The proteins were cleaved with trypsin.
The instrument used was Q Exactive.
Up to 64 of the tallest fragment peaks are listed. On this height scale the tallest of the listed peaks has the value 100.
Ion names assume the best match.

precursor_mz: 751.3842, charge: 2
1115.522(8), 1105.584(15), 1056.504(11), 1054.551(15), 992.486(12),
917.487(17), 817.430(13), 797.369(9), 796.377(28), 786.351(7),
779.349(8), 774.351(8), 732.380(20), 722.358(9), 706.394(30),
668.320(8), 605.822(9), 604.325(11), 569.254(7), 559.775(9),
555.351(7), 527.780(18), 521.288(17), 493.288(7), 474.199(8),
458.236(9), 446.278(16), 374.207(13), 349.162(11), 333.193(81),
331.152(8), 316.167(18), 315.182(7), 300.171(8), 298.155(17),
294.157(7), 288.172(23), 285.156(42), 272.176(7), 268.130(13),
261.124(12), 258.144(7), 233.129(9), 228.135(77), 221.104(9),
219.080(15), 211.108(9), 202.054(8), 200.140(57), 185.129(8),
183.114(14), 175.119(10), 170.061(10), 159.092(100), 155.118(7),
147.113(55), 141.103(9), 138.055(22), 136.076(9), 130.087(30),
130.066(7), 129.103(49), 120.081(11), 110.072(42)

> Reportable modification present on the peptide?
Yes. Reportable: oxidation on M6.

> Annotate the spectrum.
ion	m/z
y1 +K	147.113
y2 +W	333.193
y3 +L	446.278
y5 +PY	706.394
y8++ +HM[Oxidation]Q	559.775
b2 +NL	228.135
b3 +G	285.156
b5 +VH	521.288
b6 +M[Oxidation]	668.320
b7 +Q	796.377
b9 +PY	1056.504
y1-H2O	129.103
y1-NH3	130.087
y2-H2O	315.182
y2-NH3	316.167
y6-NH3	817.430
y7-CH4SO	917.487
y8-CH4SO	1054.551
y8-CH4SO++	527.780
b2-NH3	211.108
b3-NH3	268.130
b6-CH4SO	604.325
b7-CH4SO	732.380
b7-NH3	779.349
b10-CH4SO	1105.584
a2	200.140
a5	493.288
PY-CO internal	233.129
PY internal	261.124
LW-CO internal	272.176
GVH internal	294.157
LW internal	300.171
PYL internal	374.207
Imm-H	110.072
Imm-Y	136.076
Imm-W	159.092

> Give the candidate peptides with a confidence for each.
NLGVHM[Oxidation]QPYLWK (99%)

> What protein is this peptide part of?
Small ribosomal subunit protein uS11 (rps-0, Q01291), residues 31 to 42.

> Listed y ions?
y1, y2, y3, y5 and y8.

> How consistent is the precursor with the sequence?
Calculation gives m/z 751.3847, hence an error of -0.6 ppm.

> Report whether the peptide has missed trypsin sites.
No, none.